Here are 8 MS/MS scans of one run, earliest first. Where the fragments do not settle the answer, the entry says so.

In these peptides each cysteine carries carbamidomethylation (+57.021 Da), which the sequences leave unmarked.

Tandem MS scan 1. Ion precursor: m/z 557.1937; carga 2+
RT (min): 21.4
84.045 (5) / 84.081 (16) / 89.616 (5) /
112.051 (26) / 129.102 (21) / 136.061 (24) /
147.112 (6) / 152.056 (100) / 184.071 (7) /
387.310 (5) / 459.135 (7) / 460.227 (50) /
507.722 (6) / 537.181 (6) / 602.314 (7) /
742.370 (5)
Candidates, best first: none found
Observed mass: 1112.373 Da

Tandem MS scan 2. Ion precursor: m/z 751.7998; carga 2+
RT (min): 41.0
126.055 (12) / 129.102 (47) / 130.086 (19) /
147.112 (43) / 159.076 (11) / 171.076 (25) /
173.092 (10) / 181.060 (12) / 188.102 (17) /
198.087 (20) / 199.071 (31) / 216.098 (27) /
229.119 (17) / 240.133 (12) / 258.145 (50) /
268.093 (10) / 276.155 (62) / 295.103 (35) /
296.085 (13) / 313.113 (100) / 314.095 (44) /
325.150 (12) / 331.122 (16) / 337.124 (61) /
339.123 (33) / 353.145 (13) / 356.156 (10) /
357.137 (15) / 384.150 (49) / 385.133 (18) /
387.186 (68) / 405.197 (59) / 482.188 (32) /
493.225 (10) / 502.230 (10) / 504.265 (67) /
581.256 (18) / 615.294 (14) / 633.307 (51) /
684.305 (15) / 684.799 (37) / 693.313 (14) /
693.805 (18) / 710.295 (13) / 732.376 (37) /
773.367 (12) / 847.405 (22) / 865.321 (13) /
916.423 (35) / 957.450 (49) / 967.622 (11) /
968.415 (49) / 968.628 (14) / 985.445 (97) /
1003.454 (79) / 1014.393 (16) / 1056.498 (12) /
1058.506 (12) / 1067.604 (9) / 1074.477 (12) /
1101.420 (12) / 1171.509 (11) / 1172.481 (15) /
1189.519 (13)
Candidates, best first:
* GSAGENTS(ph)VSAGEEK: very low
* GSAGENT(ph)SVSAGEEK: very low
* GSAGENTSVS(ph)AGEEK: very low
The site of the modification is ambiguous.
Observed mass: 1501.585 Da
Annotated peaks (first sequence): 147.112 = y1 +K; 276.155 = y2 +E; 405.197 = y3 +E; 216.098 = b3 +GSA; 129.102 = y1-H2O; 130.086 = y1-NH3; 258.145 = y2-H2O; 387.186 = y3-H2O; 1003.454 = y10-H3PO4; 502.230 = y10-H3PO4++; 1189.519 = y12-H3PO4; 198.087 = b3-H2O; 384.150 = b5-H2O; 865.321 = b9-H2O; 188.102 = a3

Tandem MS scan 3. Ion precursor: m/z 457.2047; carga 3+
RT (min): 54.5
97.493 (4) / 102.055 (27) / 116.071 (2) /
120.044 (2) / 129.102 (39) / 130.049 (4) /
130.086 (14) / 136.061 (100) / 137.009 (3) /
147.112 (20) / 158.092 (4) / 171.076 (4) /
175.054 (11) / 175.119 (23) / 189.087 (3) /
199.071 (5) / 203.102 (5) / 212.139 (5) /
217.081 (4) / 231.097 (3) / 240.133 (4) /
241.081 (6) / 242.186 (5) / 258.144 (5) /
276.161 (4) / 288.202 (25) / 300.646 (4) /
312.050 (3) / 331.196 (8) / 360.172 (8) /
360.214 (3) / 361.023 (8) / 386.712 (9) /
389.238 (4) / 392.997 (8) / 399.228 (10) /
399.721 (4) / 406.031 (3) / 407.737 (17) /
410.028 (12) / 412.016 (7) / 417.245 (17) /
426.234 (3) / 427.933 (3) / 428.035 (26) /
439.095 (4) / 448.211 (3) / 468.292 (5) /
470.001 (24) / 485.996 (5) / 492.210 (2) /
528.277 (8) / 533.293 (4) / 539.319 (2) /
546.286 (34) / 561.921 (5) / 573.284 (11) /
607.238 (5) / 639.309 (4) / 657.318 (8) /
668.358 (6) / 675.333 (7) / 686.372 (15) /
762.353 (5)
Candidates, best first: unidentified
Observed mass: 1368.592 Da

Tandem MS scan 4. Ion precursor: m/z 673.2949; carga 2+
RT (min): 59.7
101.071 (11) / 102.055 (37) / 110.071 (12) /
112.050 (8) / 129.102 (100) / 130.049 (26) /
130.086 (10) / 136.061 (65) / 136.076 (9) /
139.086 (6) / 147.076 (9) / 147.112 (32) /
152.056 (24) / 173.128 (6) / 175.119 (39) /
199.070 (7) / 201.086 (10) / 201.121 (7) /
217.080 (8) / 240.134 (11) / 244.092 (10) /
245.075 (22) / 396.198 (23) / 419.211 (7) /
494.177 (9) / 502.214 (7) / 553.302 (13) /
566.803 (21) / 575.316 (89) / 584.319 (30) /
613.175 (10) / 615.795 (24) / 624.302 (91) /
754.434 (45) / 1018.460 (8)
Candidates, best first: unidentified
Observed mass: 1344.575 Da

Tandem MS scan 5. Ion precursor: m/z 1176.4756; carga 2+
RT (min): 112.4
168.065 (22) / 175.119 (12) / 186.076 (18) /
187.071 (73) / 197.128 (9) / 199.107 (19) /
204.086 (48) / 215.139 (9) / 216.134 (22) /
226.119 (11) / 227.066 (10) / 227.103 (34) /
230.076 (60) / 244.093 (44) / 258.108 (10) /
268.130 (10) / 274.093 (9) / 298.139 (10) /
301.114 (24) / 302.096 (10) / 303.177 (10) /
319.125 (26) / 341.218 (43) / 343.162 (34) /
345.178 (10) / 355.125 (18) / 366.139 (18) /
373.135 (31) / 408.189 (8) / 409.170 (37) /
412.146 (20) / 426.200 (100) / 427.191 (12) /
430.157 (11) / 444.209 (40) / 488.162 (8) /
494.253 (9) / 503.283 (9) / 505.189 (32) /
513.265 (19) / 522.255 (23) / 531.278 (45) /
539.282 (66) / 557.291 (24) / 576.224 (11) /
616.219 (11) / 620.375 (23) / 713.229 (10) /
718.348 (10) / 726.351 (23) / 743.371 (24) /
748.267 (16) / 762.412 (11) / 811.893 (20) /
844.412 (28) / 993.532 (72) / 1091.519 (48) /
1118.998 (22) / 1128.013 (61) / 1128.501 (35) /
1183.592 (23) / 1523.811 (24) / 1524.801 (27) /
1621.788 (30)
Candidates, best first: unknown
Observed mass: 2350.937 Da

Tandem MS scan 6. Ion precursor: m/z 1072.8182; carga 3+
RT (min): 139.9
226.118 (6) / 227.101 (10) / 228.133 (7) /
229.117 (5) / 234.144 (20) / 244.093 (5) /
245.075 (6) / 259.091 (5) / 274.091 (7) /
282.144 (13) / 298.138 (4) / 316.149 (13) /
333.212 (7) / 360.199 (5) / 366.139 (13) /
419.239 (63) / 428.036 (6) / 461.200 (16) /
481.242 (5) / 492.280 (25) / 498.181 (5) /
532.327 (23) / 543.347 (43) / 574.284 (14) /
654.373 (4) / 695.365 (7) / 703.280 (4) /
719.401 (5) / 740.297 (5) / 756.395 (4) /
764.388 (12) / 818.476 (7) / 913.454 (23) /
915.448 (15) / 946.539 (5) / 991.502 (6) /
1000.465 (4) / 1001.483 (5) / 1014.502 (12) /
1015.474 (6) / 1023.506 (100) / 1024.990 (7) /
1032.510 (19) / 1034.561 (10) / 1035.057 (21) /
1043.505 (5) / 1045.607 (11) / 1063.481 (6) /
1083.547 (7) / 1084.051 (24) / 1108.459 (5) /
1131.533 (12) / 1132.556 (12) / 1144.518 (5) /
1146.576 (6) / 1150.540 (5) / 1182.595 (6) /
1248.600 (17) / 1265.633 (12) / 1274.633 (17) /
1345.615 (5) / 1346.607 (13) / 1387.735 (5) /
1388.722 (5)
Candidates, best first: no confident match
Observed mass: 3215.433 Da

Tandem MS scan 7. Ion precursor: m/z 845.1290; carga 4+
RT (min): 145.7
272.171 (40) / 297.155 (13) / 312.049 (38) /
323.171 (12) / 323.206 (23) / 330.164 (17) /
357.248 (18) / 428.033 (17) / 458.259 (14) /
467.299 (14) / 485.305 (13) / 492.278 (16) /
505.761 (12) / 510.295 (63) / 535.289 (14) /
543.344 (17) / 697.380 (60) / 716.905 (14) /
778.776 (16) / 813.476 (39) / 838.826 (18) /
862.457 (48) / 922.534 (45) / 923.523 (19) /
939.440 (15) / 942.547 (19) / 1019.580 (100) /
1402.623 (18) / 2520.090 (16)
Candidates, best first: no peptide assigned
Observed mass: 3376.487 Da

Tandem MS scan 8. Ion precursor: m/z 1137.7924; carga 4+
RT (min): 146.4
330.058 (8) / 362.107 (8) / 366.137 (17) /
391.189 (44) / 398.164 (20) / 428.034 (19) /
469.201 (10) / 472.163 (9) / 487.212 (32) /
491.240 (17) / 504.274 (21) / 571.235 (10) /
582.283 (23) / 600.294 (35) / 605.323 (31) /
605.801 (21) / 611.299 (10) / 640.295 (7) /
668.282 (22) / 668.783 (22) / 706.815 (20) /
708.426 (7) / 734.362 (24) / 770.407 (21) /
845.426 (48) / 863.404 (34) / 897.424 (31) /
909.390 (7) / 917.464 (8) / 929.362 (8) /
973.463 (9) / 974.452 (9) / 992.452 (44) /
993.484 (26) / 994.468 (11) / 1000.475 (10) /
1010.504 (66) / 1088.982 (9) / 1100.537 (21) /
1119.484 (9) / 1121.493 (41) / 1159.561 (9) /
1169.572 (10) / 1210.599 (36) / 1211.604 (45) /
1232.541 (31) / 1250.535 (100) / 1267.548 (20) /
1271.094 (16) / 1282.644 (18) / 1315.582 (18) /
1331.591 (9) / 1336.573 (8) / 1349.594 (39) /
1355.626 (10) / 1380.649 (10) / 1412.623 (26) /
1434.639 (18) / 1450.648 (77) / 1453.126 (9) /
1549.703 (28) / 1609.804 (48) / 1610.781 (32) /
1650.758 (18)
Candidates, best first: no confident match
Observed mass: 4547.140 Da

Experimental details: The study covers Macaca mulatta and Rattus norvegicus. Sample details: material: dorsolateral prefrontal cortex; time: 15.5 years of age; age group: young; extract: heat-stable fraction, TiO2 phosphopeptide enrichment. Enzyme used for proteolysis: trypsin. The instrument in this experiment was Q Exactive.